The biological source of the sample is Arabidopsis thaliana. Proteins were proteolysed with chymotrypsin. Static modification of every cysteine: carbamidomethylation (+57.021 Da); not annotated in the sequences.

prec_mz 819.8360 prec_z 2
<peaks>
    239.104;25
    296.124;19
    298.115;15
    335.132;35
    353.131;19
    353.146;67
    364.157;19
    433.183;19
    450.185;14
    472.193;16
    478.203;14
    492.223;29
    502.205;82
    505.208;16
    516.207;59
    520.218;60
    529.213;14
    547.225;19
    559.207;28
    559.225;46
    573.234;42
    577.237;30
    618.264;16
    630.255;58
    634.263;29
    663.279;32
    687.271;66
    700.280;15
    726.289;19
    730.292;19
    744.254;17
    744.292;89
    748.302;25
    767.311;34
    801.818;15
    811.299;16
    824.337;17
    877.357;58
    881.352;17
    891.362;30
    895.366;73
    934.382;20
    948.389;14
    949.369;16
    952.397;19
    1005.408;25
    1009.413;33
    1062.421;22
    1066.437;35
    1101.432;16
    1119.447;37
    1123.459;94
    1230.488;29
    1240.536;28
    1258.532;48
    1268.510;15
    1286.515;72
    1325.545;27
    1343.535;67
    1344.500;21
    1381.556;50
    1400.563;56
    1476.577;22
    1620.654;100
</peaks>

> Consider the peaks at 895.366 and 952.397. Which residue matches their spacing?
Subtraction gives 57.031, which matches the residue mass of glycine (G) (57.021).

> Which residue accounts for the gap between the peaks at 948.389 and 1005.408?
The step is 57.019; glycine (G) has residue mass 57.021 and matches it.

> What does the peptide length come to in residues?
The peptide is 21 residues long.

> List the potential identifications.
GSGGGGFGGGGFGGGGYGGGY, near certain

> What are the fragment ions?
239.104: y2, 296.124: y3, 298.115: b5-H2O, 353.146: y4, 492.223: a7, 502.205: b7-H2O, 516.207: y5, 520.218: b7, 559.225: b8-H2O, 573.234: y6, 577.237: b8, 630.255: y7, 634.263: b9, 687.271: y8, 730.292: b11-H2O, 744.292: y9, 748.302: b11, 877.357: b12-H2O, 891.362: y10, 895.366: b12, 934.382: b13-H2O, 948.389: y11, 952.397: b13, 1005.408: y12, 1009.413: b14, 1062.421: y13, 1066.437: b15, 1119.447: y14, 1123.459: b16, 1258.532: a17, 1268.510: b17-H2O, 1286.515: b17, 1325.545: b18-H2O, 1343.535: b18, 1400.563: b19

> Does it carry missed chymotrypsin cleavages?
The peptide has 3, after F7, F12 and Y17.

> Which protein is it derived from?
Keratin, type II cytoskeletal 1 (KRT1, P04264, Homo sapiens), residues 123 to 143.

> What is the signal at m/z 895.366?
Ion b12 is the peak at m/z 895.366: the first 12 residues (GSGGGGFGGGGF), charge 1+.

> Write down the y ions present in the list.
y2, y3, y4, y5, y6, y7, y8, y9, y10, y11, y12, y13 and y14.